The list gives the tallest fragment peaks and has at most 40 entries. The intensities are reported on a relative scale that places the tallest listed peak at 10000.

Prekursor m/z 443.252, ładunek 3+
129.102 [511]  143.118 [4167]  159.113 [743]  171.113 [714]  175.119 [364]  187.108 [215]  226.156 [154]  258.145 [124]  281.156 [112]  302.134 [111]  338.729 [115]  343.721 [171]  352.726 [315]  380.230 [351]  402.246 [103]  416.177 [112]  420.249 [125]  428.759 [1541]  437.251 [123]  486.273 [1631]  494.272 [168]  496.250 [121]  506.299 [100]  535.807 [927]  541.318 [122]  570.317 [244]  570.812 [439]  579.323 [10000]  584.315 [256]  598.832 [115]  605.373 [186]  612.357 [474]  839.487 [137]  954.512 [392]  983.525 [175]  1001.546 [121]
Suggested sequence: GISVDNIARLNR
Assignment confidence: very strong, 99%
PTMs: none | Calculated monoisotopic mass: 1326.7368 Da | Matched intensity: 88% | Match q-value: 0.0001 | Taxon: Akkermansia muciniphila
Interpreted peaks: 175.119 (y1 +R); 402.246 (y3 +LN); 428.759 (y7^2); 486.273 (y8^2 +D); 535.807 (y9^2 +V); 579.323 (y10^2 +S); 171.113 (b2 +GI); 258.145 (b3 +S); 541.318 (y4-17); 612.357 (y5-17); 839.487 (y7-17); 420.249 (y7-17^2); 954.512 (y8-17); 570.317 (y10-18^2); 570.812 (y10-17^2); 143.118 (a2); 437.251 (p-18^3); 159.113 (int SV-28); 187.108 (int SV); 302.134 (int SVD); 416.177 (int SVDN)

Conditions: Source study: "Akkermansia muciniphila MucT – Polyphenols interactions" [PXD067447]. In terms of species, the sample is from Akkermansia muciniphila ATCC BAA-835. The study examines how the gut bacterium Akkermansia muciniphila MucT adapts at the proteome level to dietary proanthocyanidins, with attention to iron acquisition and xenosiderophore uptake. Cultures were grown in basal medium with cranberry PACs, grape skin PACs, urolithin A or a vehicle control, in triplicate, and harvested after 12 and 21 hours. Experimental condition: strain: MucT (ATCC BAA-835); material: cells; medium: basal medium; treatment: vehicle control; time: 21 h. Digestion enzyme: trypsin. The mass spectrometer used was Orbitrap Exploris 480, with HCD as the fragmentation method.